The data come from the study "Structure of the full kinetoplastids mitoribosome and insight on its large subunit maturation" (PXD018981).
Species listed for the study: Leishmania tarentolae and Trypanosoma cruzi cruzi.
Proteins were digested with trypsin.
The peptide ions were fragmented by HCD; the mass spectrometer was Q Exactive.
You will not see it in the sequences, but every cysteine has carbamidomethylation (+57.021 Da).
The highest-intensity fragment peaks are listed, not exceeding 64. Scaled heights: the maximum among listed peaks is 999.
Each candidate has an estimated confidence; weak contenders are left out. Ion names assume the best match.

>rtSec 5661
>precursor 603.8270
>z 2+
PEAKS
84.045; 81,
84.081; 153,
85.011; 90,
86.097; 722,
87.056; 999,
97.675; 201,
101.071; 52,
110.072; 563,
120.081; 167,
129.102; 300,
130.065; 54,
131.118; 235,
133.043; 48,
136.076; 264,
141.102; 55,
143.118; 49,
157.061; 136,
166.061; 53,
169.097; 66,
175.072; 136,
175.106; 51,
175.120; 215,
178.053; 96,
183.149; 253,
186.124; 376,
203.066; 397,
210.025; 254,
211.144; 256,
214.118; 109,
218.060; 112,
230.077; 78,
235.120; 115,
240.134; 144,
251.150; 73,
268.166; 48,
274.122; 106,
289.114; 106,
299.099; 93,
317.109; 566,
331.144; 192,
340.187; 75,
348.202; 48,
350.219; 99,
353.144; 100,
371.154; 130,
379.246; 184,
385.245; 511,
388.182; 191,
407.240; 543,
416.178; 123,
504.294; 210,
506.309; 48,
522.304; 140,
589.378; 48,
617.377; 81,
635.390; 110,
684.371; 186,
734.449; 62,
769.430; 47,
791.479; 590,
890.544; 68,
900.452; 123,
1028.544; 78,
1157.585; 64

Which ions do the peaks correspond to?
y2 +GV at 175.11, y4 +PI at 385.25, y5 +H at 522.30, y6 +I at 635.39, y7 +V at 734.45, y8 +G at 791.48, y9 +V at 890.54, b2 +SD at 203.07, b3 +N at 317.11, b4 +V at 416.18, b3-H2O at 299.10, a2 at 175.07, a3 at 289.11, a4 at 388.18, internal PIG at 268.17, internal IHP at 348.20, internal VIH at 350.22, internal GVIH at 407.24, imm. L/I at 86.10, imm. N at 87.06, imm. H at 110.07

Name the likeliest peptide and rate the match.
SDNVGVIHPIGV
How sure: 0.99
Not ruled out: none in contention

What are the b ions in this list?
b2, b3 and b4.